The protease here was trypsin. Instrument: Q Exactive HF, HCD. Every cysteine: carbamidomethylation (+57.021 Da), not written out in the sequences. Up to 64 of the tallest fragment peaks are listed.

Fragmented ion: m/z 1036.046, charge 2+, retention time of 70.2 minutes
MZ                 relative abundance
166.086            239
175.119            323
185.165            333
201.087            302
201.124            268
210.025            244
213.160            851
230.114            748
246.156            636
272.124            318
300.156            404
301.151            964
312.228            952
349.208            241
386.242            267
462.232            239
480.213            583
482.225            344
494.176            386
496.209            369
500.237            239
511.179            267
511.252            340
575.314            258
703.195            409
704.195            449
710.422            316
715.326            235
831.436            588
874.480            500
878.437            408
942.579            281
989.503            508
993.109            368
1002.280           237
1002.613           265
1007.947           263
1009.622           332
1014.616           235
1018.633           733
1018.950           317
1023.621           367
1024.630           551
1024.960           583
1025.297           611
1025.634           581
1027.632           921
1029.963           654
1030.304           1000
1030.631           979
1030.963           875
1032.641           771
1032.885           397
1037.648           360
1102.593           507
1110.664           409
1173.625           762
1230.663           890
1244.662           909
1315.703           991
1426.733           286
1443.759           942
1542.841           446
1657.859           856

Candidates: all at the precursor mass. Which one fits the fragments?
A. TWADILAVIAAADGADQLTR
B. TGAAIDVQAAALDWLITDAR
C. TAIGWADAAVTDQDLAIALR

Choose B, TGAAIDVQAAALDWLITDAR. Matched b and y ions per candidate: 1 for A, 15 for B and 2 for C.

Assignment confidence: very high
Interpreted peaks: 175.119 -> y1; 230.114 -> b3; 246.156 -> y2; 300.156 -> int(AID); 301.151 -> b4; 462.232 -> y4; 511.252 -> b6-18; 575.314 -> y5; 874.480 -> y7; 989.503 -> y8; 1102.593 -> y9; 1173.625 -> y10; 1244.662 -> y11; 1315.703 -> y12; 1426.733 -> y13-17; 1443.759 -> y13; 1542.841 -> y14; 1657.859 -> y15